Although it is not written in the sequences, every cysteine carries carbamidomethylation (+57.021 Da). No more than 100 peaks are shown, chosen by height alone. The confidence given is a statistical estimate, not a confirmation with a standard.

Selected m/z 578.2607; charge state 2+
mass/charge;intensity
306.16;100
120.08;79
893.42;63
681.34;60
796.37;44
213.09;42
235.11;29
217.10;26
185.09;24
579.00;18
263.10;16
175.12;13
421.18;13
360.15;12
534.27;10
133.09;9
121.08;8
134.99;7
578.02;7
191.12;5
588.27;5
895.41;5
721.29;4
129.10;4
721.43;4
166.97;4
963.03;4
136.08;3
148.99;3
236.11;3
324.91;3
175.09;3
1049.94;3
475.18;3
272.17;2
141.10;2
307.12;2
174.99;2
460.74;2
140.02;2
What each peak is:
175.12 → y(1) +R
306.16 → y(2) +M
421.18 → y(3) +D
534.27 → y(4) +I
681.34 → y(5) +F
796.37 → y(6) +D
893.42 → y(7) +P
263.10 → b(2) +FD
360.15 → b(3) +P
475.18 → b(4) +D
235.11 → a(2)
185.09 → int DP-CO
213.09 → int DP
588.27 → int PDFID
120.08 → imm F
121.08 → imm F M+1
236.11 → a(2) M+1
ID: FDPDFIDMR (99%)
Chemical formula: C52H74N12O16S
Calculated mass: 1154.5066 Da
Mass error: +0.2 ppm
Bond coverage: 7 of 8
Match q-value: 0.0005
Protein: V-type proton ATPase catalytic subunit A (LOC100842214, I1GVU2)
Residues: 469-477

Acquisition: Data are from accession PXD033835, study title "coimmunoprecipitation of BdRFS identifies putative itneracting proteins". Sample organism: Brachypodium distachyon. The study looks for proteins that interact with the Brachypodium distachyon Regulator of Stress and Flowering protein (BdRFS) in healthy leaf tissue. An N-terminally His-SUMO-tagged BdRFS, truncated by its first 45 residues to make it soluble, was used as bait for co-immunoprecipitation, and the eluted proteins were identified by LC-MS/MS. Co-IP eluates run briefly on 12.5% SDS-PAGE, excised as single band, reduced, alkylated, in-gel trypsin digested; nanoLC on C18 PepMap 25 cm, 30 min gradient; Q Exactive HF-X top-15 DDA with HCD. The sample: material: leaf; health: healthy; extract: co-immunoprecipitation eluate, in-gel trypsin digest. The peptides result from digestion with trypsin. These are deconvoluted peaks, so an ion of higher charge, the precursor included, can appear at its 1+ m/z.